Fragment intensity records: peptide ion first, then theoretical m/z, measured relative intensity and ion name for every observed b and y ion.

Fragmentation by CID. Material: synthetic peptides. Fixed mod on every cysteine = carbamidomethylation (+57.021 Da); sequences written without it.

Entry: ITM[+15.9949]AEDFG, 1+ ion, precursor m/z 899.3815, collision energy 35
433.212:4.0[b4] 538.214:1.0[y5] 562.254:15.0[b5] 677.281:30.0[b6] 685.250:7.0[y6] 786.297:2.0[y7] 824.349:100.0[b7]

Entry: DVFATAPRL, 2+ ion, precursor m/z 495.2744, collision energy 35
215.103:30.6[b2] 228.650:2.8[y4 2+] 279.174:72.2[y5 2+] 288.203:5.6[y2] 314.692:5.6[y6 2+] 362.171:27.8[b3] 385.256:52.8[y3] 388.227:44.4[y7 2+]
429.727:88.9[b8 2+] 433.208:55.6[b4] 437.761:25.0[y8 2+] 456.293:100.0[y4] 534.256:33.3[b5] 557.341:94.4[y5] 605.293:30.6[b6] 628.378:63.9[y6]
702.346:8.3[b7] 775.446:58.3[y7] 858.447:44.4[b8]

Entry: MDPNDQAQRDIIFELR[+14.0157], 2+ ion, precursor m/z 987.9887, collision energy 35
302.219:1.0[y2] 701.894:8.0[y11 2+] 804.498:1.0[y6] 864.955:100.0[y14 2+] 1673.759:1.0[b14]

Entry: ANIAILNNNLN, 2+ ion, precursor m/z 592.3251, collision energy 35
186.087:2.0[b2] 299.171:6.0[b3] 360.188:2.0[y3] 370.208:13.0[b4] 474.231:9.0[y4] 483.293:72.0[b5] 596.377:1.0[b6] 701.358:100.0[y6]
710.420:7.0[b7] 814.442:14.0[y7] 824.462:2.0[b8] 885.479:5.0[y8] 938.505:4.0[b9] 1051.589:26.0[b10]

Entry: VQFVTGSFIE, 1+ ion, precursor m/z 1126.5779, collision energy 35
375.203:6.0[b3] 474.271:6.0[b4] 552.266:3.0[y5] 575.319:6.0[b5] 632.340:7.0[b6] 653.314:30.0[y6] 719.372:13.0[b7] 752.383:17.0[y7]
866.441:62.0[b8] 899.451:17.0[y8] 979.525:100.0[b9] 1027.510:3.0[y9]

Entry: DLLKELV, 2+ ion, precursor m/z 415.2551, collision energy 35
229.118:45.0[b2] 231.170:2.0[y2] 342.202:18.0[b3] 356.716:4.0[b6 2+] 357.742:3.0[y6 2+] 360.213:2.0[y3] 470.297:2.0[b4] 488.308:27.0[y4]
599.340:3.0[b5] 601.392:100.0[y5] 712.424:38.0[b6]

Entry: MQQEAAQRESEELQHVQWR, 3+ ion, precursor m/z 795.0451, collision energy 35
260.106:5.0[b2] 361.198:6.0[y2] 363.196:7.0[y5 2+] 388.165:4.0[b3] 427.225:2.0[y6 2+] 472.224:3.0[b8 2+] 483.767:6.0[y7 2+] 489.257:23.0[y3]
517.208:6.0[b4] 536.746:1.0[b9 2+] 548.288:9.0[y8 2+] 580.262:1.0[b10 2+] 588.245:32.0[b5] 612.810:2.0[y9 2+] 644.783:5.0[b11 2+] 656.326:8.0[y10 2+]
659.282:2.0[b6] 709.304:29.0[b12 2+] 720.847:7.0[y11 2+] 725.384:49.0[y5] 765.846:12.0[b13 2+] 787.340:10.0[b7] 829.876:4.0[b14 2+] 853.443:28.0[y6]
862.927:11.0[y13 2+] 898.445:49.0[y14 2+] 933.964:50.0[y15 2+] 943.441:4.0[b8] 947.939:26.0[b16 2+] 966.527:10.0[y7] 998.485:49.0[y16 2+] 1011.969:12.0[b17 2+]
1062.515:100.0[y17 2+] 1072.484:8.0[b9] 1095.569:6.0[y8] 1105.008:11.0[b18 2+] 1126.544:8.0[y18 2+] 1159.516:3.0[b10] 1224.612:2.0[y9] 1288.559:7.0[b11]
1311.644:2.0[y10] 1417.601:5.0[b12] 1530.685:4.0[b13] 1658.744:7.0[b14]